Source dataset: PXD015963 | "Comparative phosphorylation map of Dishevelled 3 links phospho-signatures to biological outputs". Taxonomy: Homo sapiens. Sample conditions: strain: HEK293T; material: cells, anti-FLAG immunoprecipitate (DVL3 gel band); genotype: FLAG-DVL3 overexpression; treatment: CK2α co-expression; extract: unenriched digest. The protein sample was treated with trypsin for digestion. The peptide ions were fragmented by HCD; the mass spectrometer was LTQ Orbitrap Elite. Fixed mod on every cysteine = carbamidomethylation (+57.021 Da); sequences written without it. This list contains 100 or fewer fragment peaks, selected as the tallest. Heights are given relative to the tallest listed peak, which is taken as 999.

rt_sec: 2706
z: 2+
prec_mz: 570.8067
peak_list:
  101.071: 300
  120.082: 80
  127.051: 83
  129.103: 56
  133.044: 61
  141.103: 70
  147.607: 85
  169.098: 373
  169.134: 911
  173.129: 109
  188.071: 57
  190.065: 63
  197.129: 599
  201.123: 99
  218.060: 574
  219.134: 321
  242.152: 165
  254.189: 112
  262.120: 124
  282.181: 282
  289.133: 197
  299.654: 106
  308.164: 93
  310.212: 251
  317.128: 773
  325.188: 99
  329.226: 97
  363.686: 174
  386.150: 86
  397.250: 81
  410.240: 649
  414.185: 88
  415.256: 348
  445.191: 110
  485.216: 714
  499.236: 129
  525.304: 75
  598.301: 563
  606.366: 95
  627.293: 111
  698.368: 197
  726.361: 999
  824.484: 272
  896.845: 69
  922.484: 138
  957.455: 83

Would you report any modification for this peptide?
Nope.

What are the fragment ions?
726.361 b7; 169.134 internal-VP-CO; 317.128 b3; 485.216 b5; 410.240 internal-PAIQ; 197.129 internal-VP; 218.060 b2; 598.301 b6; 169.098 internal-PA; 415.256 y4; 219.134 y2; 101.071 imm. Q; 282.181 internal-PAI; 824.484 y8; 310.212 internal-PVL; 698.368 a7; 289.133 a3; 242.152 internal-IQ; 922.484 b9; 325.188 internal-QPV; 201.123 y2-H2O; 414.185 b4; 525.304 y5-H2O; 141.103 internal-PA-CO; 190.065 a2; 133.044 a1

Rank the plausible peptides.
CGVPAIQPVLS (99%)

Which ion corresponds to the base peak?
m/z 726.361 corresponds to b7, i.e. the first 7 residues (CGVPAIQ), charge 1+.

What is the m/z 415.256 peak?
That's y4 at m/z 415.256, in other words the last 4 residues (PVLS), charge 1+.